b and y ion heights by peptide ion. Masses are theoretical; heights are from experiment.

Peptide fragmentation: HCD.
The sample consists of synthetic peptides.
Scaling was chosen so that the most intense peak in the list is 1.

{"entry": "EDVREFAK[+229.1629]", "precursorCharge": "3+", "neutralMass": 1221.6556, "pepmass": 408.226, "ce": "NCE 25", "peaks": [[776.357, 0.03, "b6"], [723.424, 0.02, "y4"], [629.289, 0.03, "b5"], [594.381, 0.07, "y3"], [547.314, 0.17, "y7 2+"], [489.800, 0.26, "y6 2+"], [447.313, 0.92, "y2"], [440.266, 0.24, "y5 2+"], [376.276, 1.00, "y1"], [297.694, 0.01, "y3 2+"], [245.077, 0.02, "b2"], [224.160, 0.07, "y2 2+"]]}

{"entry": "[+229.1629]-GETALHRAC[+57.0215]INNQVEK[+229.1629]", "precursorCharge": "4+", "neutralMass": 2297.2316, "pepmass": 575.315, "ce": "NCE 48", "peaks": [[838.462, 0.04, "b6"], [783.904, 0.09, "b12 2+"], [732.445, 0.01, "y4"], [726.883, 0.14, "b11 2+"], [701.403, 0.21, "b5"], [669.861, 0.05, "b10 2+"], [613.319, 0.35, "b9 2+"], [604.387, 0.29, "y3"], [588.319, 0.49, "b4"], [533.304, 0.11, "b8 2+"], [522.938, 0.01, "b12 3+"], [517.282, 0.32, "b3"], [505.318, 1.00, "y2"], [497.785, 0.19, "b7 2+"], [484.924, 0.03, "b11 3+"], [419.735, 0.05, "b6 2+"], [416.234, 0.23, "b2"], [409.215, 0.08, "b9 3+"], [376.276, 0.64, "y1"], [355.872, 0.01, "b8 3+"], [332.193, 0.05, "b7 3+"], [287.192, 0.06, "b1"]]}

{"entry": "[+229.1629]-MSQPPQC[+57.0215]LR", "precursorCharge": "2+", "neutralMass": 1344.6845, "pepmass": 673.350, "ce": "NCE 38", "peaks": [[1058.496, 0.01, "b7"], [985.488, 0.07, "y8"], [898.465, 0.04, "b6"], [770.398, 0.14, "y6"], [673.345, 1.00, "y5"], [576.301, 0.20, "b3"], [448.243, 0.07, "b2"], [361.211, 0.07, "b1"], [288.203, 0.01, "y2"], [175.119, 0.09, "y1"]]}

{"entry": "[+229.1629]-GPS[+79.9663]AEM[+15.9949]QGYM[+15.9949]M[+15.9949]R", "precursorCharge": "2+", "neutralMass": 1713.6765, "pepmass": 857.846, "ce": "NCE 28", "peaks": [[1246.501, 0.07, "b9"], [1164.448, 0.20, "y9"], [1083.438, 0.05, "b8"], [1026.417, 0.09, "b7"], [964.369, 0.14, "y7"], [898.358, 0.08, "b6"], [817.333, 1.00, "y6"], [751.323, 0.42, "b5"], [689.275, 0.13, "y5"], [622.280, 0.07, "b4"], [551.243, 0.30, "b3"], [469.190, 0.05, "y3"], [384.244, 0.04, "b2"], [322.154, 0.06, "y2"], [287.192, 0.64, "b1"], [175.119, 0.29, "y1"]]}

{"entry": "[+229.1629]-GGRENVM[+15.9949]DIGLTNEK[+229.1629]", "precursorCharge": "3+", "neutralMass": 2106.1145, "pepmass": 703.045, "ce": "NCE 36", "peaks": [[1274.636, 0.03, "b10"], [1118.625, 0.16, "y8"], [1104.531, 0.11, "b8"], [1003.599, 0.78, "y7"], [890.514, 0.89, "y6"], [866.430, 0.08, "b14 2+"], [842.468, 0.05, "b6"], [833.493, 0.24, "y5"], [801.909, 0.05, "b13 2+"], [744.888, 0.08, "b12 2+"], [743.400, 0.05, "b5"], [720.409, 1.00, "y4"], [694.364, 0.16, "b11 2+"], [637.822, 0.27, "b10 2+"], [629.357, 0.05, "b4"], [619.361, 0.76, "y3"], [609.311, 0.11, "b9 2+"], [552.769, 0.97, "b8 2+"], [505.318, 0.43, "y2"], [495.255, 0.08, "b7 2+"], [421.738, 0.11, "b6 2+"], [376.276, 0.76, "y1"], [372.204, 0.19, "b5 2+"], [360.708, 0.03, "y4 2+"], [315.182, 0.11, "b4 2+"], [310.184, 0.03, "y3 2+"], [287.192, 0.03, "b1"], [250.661, 0.08, "b3 2+"]]}

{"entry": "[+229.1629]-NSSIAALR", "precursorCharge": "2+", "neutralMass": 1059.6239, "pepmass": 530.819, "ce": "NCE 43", "peaks": [[773.435, 0.37, "b6"], [717.425, 0.17, "y7"], [702.398, 0.69, "b5"], [631.361, 0.49, "b4"], [630.393, 0.10, "y6"], [543.361, 0.05, "y5"], [518.277, 0.52, "b3"], [431.245, 0.12, "b2"], [430.277, 0.07, "y4"], [359.240, 0.06, "y3"], [344.213, 0.17, "b1"], [288.203, 0.05, "y2"], [175.119, 1.00, "y1"]]}

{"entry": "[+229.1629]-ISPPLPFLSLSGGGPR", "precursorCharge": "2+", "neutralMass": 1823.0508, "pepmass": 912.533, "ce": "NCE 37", "peaks": [[1552.894, 0.01, "b14"], [1495.872, 0.01, "b13"], [1481.811, 0.57, "y15"], [1394.779, 0.72, "y14"], [1381.829, 0.01, "b11"], [1297.726, 0.31, "y13"], [1294.797, 0.01, "b10"], [1200.674, 0.07, "y12"], [1181.713, 0.02, "b9"], [1094.681, 0.03, "b8"], [1087.589, 0.61, "y11"], [990.537, 0.05, "y10"], [981.597, 0.05, "b7"], [843.468, 0.08, "y9"], [741.409, 0.02, "y15 2+"], [737.476, 0.26, "b5"], [730.384, 0.12, "y8"], [697.893, 0.48, "y14 2+"], [649.367, 0.01, "y13 2+"], [643.352, 0.05, "y7"], [624.392, 0.02, "b4"], [600.840, 0.01, "y12 2+"], [544.298, 0.07, "y11 2+"], [530.268, 0.07, "y6"], [527.339, 0.05, "b3"], [443.236, 0.05, "y5"], [430.286, 1.00, "b2"], [386.215, 0.03, "y4"], [343.254, 0.91, "b1"], [329.193, 0.02, "y3"], [272.172, 0.03, "y2"], [175.119, 0.03, "y1"]]}

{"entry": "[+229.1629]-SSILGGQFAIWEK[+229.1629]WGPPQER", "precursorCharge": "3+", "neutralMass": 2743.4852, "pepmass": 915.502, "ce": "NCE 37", "peaks": [[1725.927, 0.03, "y12"], [1654.890, 0.05, "y11"], [1541.806, 0.19, "y10"], [1518.815, 0.06, "b12"], [1389.773, 0.06, "b11"], [1355.727, 0.17, "y9"], [1285.694, 0.15, "b19 2+"], [1226.684, 0.22, "y8"], [1214.652, 0.09, "y19 2+"], [1203.693, 0.28, "b10"], [1171.136, 0.03, "y18 2+"], [1114.594, 0.18, "y17 2+"], [1090.609, 0.46, "b9"], [1060.091, 0.28, "b15 2+"], [1058.052, 0.21, "y16 2+"], [1031.580, 0.15, "b14 2+"], [1029.542, 0.11, "y15 2+"], [1019.572, 0.28, "b8"], [1001.031, 0.05, "y14 2+"], [938.540, 0.36, "b13 2+"], [937.002, 0.08, "y13 2+"], [872.504, 0.88, "b7"], [869.426, 0.56, "y7"], [863.467, 0.12, "y12 2+"], [827.949, 0.15, "y11 2+"], [771.407, 0.46, "y10 2+"], [744.445, 0.29, "b6"], [687.424, 0.33, "b5"], [683.347, 0.95, "y6"], [678.367, 0.17, "y9 2+"], [630.402, 0.87, "b4"], [626.326, 0.86, "y5"], [613.846, 0.58, "y8 2+"], [529.273, 0.21, "y4"], [517.318, 1.00, "b3"], [432.220, 0.04, "y3"], [404.234, 0.73, "b2"], [317.202, 0.46, "b1"], [304.162, 0.13, "y2"], [175.119, 0.79, "y1"]]}

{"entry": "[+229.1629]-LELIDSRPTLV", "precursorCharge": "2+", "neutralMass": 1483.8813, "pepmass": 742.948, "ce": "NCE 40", "peaks": [[1142.642, 0.07, "y10"], [1013.599, 0.07, "y9"], [900.524, 0.10, "b6"], [813.492, 0.55, "b5"], [787.431, 0.05, "y7"], [698.465, 0.22, "b4"], [672.404, 1.00, "y6"], [627.866, 0.02, "b9 2+"], [585.381, 0.41, "b3"], [528.816, 0.11, "b7 2+"], [472.297, 0.55, "b2"], [429.271, 0.17, "y4"], [343.254, 0.32, "b1"], [332.218, 0.01, "y3"], [231.170, 0.13, "y2"]]}

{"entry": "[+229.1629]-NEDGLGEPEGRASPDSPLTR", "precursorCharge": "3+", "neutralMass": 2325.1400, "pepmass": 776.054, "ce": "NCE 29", "peaks": [[1170.548, 0.12, "b9"], [1076.521, 0.09, "b19 2+"], [1041.505, 0.03, "b8"], [1025.998, 0.05, "b18 2+"], [991.974, 0.04, "y19 2+"], [944.452, 0.64, "b7"], [943.484, 0.13, "y9"], [927.453, 0.08, "y18 2+"], [920.929, 0.11, "b16 2+"], [877.413, 0.69, "b15 2+"], [872.447, 0.09, "y8"], [869.940, 0.36, "y17 2+"], [841.429, 0.03, "y16 2+"], [815.410, 0.17, "b6"], [785.415, 0.16, "y7"], [771.373, 0.13, "b13 2+"], [758.388, 0.14, "b5"], [756.376, 0.02, "y14 2+"], [727.857, 0.03, "b12 2+"], [691.855, 0.50, "y13 2+"], [688.362, 0.03, "y6"], [645.304, 0.11, "b4"], [643.328, 0.02, "y12 2+"], [588.283, 0.41, "b3"], [578.807, 0.33, "y11 2+"], [573.336, 1.00, "y5"], [486.303, 0.07, "y4"], [473.256, 0.08, "b2"], [393.211, 0.02, "y7 2+"], [344.213, 0.08, "b1"], [276.167, 0.03, "y2"], [175.119, 0.23, "y1"]]}